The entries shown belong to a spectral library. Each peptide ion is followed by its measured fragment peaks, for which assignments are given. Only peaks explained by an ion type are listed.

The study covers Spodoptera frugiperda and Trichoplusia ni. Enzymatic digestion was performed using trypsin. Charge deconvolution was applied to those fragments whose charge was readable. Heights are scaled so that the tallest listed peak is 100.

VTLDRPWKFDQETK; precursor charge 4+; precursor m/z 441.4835
120.081; 16 [imm(F)]
129.102; 36 [y(1)-H2O]
130.087; 10 [y(1)-NH3]
147.113; 13 [y(1)]
173.129; 20 [a(2)]
201.124; 9 [b(2)]
230.151; 6 [y(2)-H2O]
248.161; 30 [y(2)]
359.195; 7 [y(3)-H2O]
373.138; 4 [internal-DQE]
377.203; 3 [y(3)]
391.162; 3 [internal-FDQ]
412.236; 5 [internal-PWK]
483.912; 5 [y(11)+++]
486.271; 7 [internal-TLDR]
488.236; 11 [y(4)-NH3]
505.262; 16 [y(4)]
555.284; 16 [y(13)+++]
568.339; 4 [internal-RPWK]
620.289; 31 [y(5)]
716.848; 11 [y(11)-NH3++]
749.349; 3 [y(6)-H2O]
767.358; 37 [y(6)]
1178.593; 5 [y(9)]
1317.669; 4 [y(10)-NH3]
1334.690; 32 [y(10)]
1449.714; 100 [y(11)]
1562.799; 81 [y(12)]
Probability: 99%

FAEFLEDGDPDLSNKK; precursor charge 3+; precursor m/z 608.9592
120.081; 53 [imm(F)]
129.102; 6 [y(1)-H2O]
147.113; 2 [y(1)]
173.092; 1 [internal-AE-CO]
191.118; 32 [a(2)]
201.087; 7 [internal-AE]
213.087; 3 [internal-DP]
215.139; 7 [internal-LE-CO]
219.113; 25 [b(2)]
233.165; 10 [internal-FL-CO]
243.135; 8 [internal-LE]
245.078; 2 [internal-ED]
249.124; 9 [internal-EF-CO]
261.160; 9 [internal-FL]
277.119; 13 [internal-EF]
288.084; 3 [internal-DGD]
348.155; 19 [b(3)]
389.250; 3 [y(3)]
417.123; 2 [internal-EDGD]
476.284; 9 [y(4)]
487.258; 2 [y(9)++]
495.218; 2 [b(4)]
589.366; 10 [y(5)]
704.392; 3 [y(6)]
784.421; 2 [y(7)-NH3]
801.446; 100 [y(7)]
803.883; 3 [y(14)++]
916.483; 3 [y(8)]
973.498; 12 [y(9)]
1088.523; 30 [y(10)]
1199.567; 3 [y(11)-H2O]
1217.572; 24 [y(11)]
1330.657; 15 [y(12)]
1477.714; 9 [y(13)]
Probability: 99%